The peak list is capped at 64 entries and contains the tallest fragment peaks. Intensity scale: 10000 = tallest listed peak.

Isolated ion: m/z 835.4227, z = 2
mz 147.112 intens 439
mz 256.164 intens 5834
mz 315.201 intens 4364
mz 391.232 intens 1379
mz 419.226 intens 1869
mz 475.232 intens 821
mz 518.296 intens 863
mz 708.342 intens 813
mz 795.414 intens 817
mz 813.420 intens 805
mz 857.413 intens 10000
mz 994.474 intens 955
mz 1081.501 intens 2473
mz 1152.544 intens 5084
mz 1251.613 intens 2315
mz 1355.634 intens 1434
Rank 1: AALYVASHPGEVC(cam)PAK
Match probability: 99%
Modifications: carbamidomethylation on C13
Formula: C74H116N20O22S
Theoretical neutral mass: 1668.8294 Da
Share of listed intensity explained: 98%
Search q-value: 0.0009
Peak annotations:
y1: 147.112
b3: 256.164
y3: 315.201
a4: 391.232
b4: 419.226
y4: 475.232
b5: 518.296
b8-H2O: 795.414
b8: 813.420
y8: 857.413
y9: 994.474
y10: 1081.501
y11: 1152.544
y12: 1251.613
b13: 1355.634

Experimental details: Enzymatic digestion was performed using trypsin. Note that the instrument was Q Exactive HF.